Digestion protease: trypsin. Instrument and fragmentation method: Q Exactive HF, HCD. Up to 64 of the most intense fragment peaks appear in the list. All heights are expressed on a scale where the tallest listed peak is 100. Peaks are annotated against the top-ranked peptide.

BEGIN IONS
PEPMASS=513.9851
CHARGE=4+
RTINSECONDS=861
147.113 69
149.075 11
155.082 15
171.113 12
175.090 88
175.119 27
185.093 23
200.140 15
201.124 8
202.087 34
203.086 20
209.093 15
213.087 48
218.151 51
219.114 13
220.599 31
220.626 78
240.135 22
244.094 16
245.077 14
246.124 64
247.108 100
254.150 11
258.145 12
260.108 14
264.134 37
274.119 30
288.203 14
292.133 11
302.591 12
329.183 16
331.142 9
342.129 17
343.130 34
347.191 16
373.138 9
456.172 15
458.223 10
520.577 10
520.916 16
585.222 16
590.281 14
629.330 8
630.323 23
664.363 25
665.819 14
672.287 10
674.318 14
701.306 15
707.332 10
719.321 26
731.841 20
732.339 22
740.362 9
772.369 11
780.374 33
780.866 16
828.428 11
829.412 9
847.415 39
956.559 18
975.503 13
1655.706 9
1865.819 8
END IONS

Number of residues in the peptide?
17 residues.

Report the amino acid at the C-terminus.
The residue is lysine (K).

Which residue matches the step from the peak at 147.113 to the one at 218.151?
Measured gap 71.038 versus residue mass 71.037: a match to alanine (A).

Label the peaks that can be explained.
y1 147.113; y2 218.151; y3 347.191; y5 590.281; y6 719.321; y7 847.415; y8 975.503; y11++ 674.318; y12++ 731.841; y13++ 780.374; y13+++ 520.577; b2 203.086; b3 331.142; b12++ 732.339; y2-H2O 200.140; y2-NH3 201.124; y3-H2O 329.183; y4-H2O 458.223; y6-H2O 701.306; y7-H2O 829.412; y11-NH3++ 665.819; a2 175.090; int PDE 342.129; int ENE 373.138; int PDEN 456.172; y13+++ isotope 520.916

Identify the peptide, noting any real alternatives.
AMQYPDENEKKENEEAK
Estimated probability: 99%
Close rivals: none found